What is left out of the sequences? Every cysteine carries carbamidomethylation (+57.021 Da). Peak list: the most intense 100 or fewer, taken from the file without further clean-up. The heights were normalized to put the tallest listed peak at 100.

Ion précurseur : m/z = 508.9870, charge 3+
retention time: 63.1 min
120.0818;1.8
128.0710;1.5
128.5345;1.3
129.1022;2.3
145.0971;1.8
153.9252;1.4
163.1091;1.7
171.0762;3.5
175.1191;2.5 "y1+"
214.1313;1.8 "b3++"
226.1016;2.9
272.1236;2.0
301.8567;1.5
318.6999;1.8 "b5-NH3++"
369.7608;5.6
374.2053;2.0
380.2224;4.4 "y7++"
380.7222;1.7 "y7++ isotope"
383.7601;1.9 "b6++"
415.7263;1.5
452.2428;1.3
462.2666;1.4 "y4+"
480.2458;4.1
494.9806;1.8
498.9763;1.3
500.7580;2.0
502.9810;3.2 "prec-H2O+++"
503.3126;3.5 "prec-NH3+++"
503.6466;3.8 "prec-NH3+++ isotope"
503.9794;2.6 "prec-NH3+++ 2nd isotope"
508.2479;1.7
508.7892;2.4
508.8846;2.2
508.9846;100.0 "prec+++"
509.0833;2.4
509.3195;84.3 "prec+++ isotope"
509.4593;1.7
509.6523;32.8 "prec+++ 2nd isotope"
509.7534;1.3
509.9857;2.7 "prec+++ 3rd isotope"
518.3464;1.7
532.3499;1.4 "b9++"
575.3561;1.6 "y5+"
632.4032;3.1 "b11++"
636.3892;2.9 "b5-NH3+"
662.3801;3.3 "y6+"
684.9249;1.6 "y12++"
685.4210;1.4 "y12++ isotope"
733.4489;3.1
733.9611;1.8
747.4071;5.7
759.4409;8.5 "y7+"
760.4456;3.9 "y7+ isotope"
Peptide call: RNRLILPSLISSR, 99%
Modifications: none; Monoisotopic mass: 1523.9260 Da; Bond coverage: 8 of 12; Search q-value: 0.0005; Protein: Methanethiol oxidase (LOC110081523, A0A6J0TZM2); Location: 90-102; Organism: Pogona vitticeps; Precursor neutral mass: 1523.939 Da; Order taken from the database: N2-R3, I10-S11

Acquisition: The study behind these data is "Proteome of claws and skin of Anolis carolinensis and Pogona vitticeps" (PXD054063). Species listed for the study: Anolis carolinensis and Pogona vitticeps. Protease for the digest: trypsin. Instrument used: Orbitrap Exploris 480. Fragmentation used: HCD.